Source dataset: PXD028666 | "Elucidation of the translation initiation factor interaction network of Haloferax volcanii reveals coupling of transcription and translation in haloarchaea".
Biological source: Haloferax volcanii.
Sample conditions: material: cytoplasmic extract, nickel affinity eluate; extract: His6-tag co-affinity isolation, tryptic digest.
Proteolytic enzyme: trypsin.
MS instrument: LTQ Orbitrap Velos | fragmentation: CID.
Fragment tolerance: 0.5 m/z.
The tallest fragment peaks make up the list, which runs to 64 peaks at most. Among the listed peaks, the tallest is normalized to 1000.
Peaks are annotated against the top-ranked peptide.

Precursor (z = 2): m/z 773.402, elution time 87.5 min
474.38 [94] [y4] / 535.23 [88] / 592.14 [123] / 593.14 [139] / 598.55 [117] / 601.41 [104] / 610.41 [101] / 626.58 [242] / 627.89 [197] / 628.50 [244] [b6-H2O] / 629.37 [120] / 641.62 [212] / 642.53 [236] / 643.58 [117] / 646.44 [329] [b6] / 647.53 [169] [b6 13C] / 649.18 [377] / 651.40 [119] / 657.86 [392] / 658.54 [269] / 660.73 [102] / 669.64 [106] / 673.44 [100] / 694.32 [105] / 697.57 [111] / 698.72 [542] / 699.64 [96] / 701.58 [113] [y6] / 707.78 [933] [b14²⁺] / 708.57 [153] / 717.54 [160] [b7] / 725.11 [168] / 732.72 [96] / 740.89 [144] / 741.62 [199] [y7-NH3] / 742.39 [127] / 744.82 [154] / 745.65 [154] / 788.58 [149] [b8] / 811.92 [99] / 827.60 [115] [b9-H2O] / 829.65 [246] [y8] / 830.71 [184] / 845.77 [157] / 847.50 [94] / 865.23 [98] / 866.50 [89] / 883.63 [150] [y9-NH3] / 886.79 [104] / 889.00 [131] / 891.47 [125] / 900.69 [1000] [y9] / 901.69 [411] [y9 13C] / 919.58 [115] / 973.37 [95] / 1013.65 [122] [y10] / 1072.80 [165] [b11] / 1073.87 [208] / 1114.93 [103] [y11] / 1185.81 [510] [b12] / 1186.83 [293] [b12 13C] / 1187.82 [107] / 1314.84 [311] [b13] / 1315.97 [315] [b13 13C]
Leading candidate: DMGQTIAAGKVLEVN
Posterior probability: 0.99
Molecular formula: C65H112N18O23S
Theoretical neutral mass: 1544.7868 Da
Intensity explained: 48%
Order taken from the database: D1-Q4, K10-V11